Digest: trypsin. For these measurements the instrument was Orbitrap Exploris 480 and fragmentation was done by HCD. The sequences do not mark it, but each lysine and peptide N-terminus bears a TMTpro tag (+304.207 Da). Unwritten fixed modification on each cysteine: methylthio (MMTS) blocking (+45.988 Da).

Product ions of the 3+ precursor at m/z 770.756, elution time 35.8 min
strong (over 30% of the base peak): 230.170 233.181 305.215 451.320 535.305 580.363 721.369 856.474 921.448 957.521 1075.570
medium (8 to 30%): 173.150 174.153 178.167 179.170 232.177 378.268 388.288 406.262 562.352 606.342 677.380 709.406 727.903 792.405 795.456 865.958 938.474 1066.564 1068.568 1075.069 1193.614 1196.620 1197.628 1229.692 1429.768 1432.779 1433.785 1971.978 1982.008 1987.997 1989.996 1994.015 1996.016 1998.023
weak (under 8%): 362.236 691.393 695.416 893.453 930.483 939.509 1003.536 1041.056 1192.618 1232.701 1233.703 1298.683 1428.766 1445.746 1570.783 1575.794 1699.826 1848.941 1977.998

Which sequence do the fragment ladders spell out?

The precursor is at m/z 770.756, its charge is 3+, and its neutral mass is 2309.246 Da.

y fragments, read from the C-terminus, starting with one water and one proton (19.018):
y1 451.320: +432.302 = K(+304.21)
y2 580.363: +129.043 = E
y3 709.406: +129.043 = E
y4 856.474: +147.068 = F
y5 957.521: +101.047 = T
How far from the last y ion to MH+? 1352.73 = an unresolved gap

b fragments, read from the N-terminus, starting with one proton (1.007):
b1 406.262: +405.255 = T with the terminal +304.21
b2 535.305: +129.043 = E
b3 606.342: +71.037 = A
b4 721.369: +115.027 = D
b5 792.405: +71.036 = A
b6 921.448: +129.043 = E

Joining the ladders at b 921.448 and y 957.521: 432.29 = K(+304.21)

TEADAEKTFEEK matches; calculated mass 2309.257 Da.

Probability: 0.99
Fragment ions:
451.320	y1
580.363	y2
709.406	y3
856.474	y4
957.521	y5
695.416	y6^2+
795.456	y8^2+
406.262	b1
535.305	b2
606.342	b3
721.369	b4
792.405	b5
921.448	b6
677.380	b7^2+
727.903	b8^2+
865.958	b10^2+
930.483	b11^2+
562.352	y2-H2O
691.393	y3-H2O
939.509	y5-H2O
378.268	a1
893.453	a6
305.215	cleaved tag